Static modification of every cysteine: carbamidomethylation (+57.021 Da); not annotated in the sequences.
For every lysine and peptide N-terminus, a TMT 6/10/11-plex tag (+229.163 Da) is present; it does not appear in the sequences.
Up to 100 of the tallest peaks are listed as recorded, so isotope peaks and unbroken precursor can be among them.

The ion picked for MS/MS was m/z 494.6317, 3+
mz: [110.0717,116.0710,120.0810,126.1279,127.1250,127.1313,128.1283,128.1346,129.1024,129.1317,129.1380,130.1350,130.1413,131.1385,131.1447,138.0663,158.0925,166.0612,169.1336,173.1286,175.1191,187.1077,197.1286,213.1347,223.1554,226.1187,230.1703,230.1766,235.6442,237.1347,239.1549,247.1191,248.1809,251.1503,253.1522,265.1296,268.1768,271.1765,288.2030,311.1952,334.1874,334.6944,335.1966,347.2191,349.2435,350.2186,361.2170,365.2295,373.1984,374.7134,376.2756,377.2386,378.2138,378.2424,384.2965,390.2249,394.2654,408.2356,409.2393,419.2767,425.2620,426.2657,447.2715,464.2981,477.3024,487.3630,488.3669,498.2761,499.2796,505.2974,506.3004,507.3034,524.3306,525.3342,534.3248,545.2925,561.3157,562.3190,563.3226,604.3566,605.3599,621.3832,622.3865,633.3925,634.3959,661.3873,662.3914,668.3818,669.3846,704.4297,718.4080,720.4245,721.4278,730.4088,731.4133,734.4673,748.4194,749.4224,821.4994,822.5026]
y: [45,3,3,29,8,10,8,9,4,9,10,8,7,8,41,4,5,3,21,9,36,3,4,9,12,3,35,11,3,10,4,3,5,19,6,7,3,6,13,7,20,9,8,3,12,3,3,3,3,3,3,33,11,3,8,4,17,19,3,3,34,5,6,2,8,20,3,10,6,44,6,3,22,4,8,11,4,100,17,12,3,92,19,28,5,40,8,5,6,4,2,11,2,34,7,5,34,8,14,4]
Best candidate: FQGVSLPVHLR - firm
PTMs: only the fixed ones; Elemental formula: C66[13C]4H113N18[15N]O16; Calculated mass: 1480.8717 Da; Explained intensity: 84%; Cleavages seen: 10 of 10; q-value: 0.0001; From protein: Large ribosomal subunit protein mL39 (MRPL39, Q9NYK5); Protein positions: 297-307; Observed mass: 1480.873 Da; Stretches of unproven order: none
Fragment annotation: 110.0717 is immonium H, 120.0810 is immonium F, 126.1279 is reporter, 127.1250 is reporter, 127.1313 is reporter, 128.1283 is reporter, 128.1346 is reporter, 129.1317 is reporter, 129.1380 is reporter, 130.1350 is reporter, 130.1413 is reporter, 131.1385 is reporter, 131.1447 is reporter, 158.0925 is y1-NH3, 169.1336 is internal-PV-CO, 175.1191 is y1, 187.1077 is internal-VS, 197.1286 is internal-PV, 213.1347 is y3 2+, 223.1554 is internal-HL-CO, 230.1703 is cleaved tag, 237.1347 is internal-VH, 251.1503 is internal-HL, 271.1765 is y2-NH3, 288.2030 is y2, 311.1952 is y5 2+, 334.1874 is internal-PVH, 349.2435 is a1, 350.2186 is internal-VHL, 377.2386 is b1, 378.2424 is b1 isotope, 408.2356 is y3-NH3, 409.2393 is y3-NH3 isotope, 425.2620 is y3, 426.2657 is y3 isotope, 447.2715 is internal-LPVH, 477.3024 is a2, 505.2974 is b2, 506.3004 is b2 isotope, 507.3034 is b2 2nd isotope, 524.3306 is y4, 525.3342 is y4 isotope, 534.3248 is a3, 545.2925 is b3-NH3, 562.3190 is b3, 563.3226 is b3 isotope, 604.3566 is y5-NH3, 605.3599 is y5-NH3 isotope, 621.3832 is y5, 622.3865 is y5 isotope, 633.3925 is a4, 634.3959 is a4 isotope, 661.3873 is b4, 662.3914 is b4 isotope, 720.4245 is a5, 721.4278 is a5 isotope, 730.4088 is b5-H2O, 731.4133 is b5-H2O isotope, 734.4673 is y6, 748.4194 is b5, 749.4224 is b5 isotope, 821.4994 is y7, 822.5026 is y7 isotope

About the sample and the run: The sample originates from Homo sapiens. Sample details: run type: fraction series; material: cells; fraction: 8. The proteins had been digested by trypsin. Fragment spectra were generated by HCD and measured on Q Exactive HF.